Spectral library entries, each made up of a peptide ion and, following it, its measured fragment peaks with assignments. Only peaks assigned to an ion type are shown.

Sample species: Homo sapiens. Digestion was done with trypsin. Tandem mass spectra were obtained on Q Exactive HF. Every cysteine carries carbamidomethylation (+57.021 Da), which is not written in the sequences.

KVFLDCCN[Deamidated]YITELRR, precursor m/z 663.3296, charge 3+
175.118 174 y1
211.143 231 b2-NH3
228.170 81 b2
475.775 119 y7++
657.366 100 y5-NH3
693.319 339 y10++
750.833 284 y11++
807.373 274 y12++
880.908 999 y13++
930.441 356 y14++
Match probability: 99%

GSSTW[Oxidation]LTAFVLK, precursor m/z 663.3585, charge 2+
117.066 93 a2
120.081 403 F immonium
129.102 370 y1-H2O
130.086 204 y1-NH3
145.060 167 b2
147.113 295 y1
187.144 89 LT-CO internal
214.083 128 b3-H2O
215.139 88 LT internal
260.196 390 y2
288.171 117 W[Oxidation]L-CO internal
304.129 172 TW[Oxidation] internal
315.129 153 b4-H2O
316.166 50 W[Oxidation]L internal
318.180 87 AFV internal
320.160 137 TAF internal
359.265 182 y3
419.227 130 TAFV internal
488.288 100 y8-H2O++
506.335 202 y4
517.203 91 b5-H2O
577.369 204 y5
678.418 868 y6
791.502 999 y7
975.566 50 y8-H2O
993.576 469 y8
1094.623 86 y9
Match probability: 90%